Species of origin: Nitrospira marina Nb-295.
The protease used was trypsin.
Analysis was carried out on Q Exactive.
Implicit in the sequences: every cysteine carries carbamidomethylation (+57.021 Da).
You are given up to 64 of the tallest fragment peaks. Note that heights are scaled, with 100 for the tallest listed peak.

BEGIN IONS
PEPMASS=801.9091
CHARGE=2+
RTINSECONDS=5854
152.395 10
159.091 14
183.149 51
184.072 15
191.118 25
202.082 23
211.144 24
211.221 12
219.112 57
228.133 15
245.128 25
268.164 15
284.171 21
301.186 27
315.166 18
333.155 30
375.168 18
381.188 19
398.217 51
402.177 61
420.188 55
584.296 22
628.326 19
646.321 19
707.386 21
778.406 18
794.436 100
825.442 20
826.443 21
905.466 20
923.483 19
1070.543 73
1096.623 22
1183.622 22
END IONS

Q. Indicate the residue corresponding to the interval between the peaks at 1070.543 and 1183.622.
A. A gap of 113.079 fits leucine or isoleucine (L/I), residue mass 113.084.

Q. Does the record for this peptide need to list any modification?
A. Negative.

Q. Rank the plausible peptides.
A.
#1 FANSIFEPIWNHK, 99%

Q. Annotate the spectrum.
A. 159.091 W immonium; 183.149 internal PI-28; 184.072 internal NS-18; 191.118 a2; 202.082 internal NS; 211.144 internal PI; 219.112 b2; 284.171 y2; 315.166 internal NSI; 333.155 b3; 381.188 y3-17; 398.217 y3; 402.177 b4-18; 420.188 b4; 584.296 y4; 794.436 y6; 905.466 y7-18; 923.483 y7; 1070.543 y8; 1183.622 y9

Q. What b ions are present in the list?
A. b2, b3 and b4.

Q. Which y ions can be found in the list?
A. y2, y3, y4, y6, y7, y8 and y9.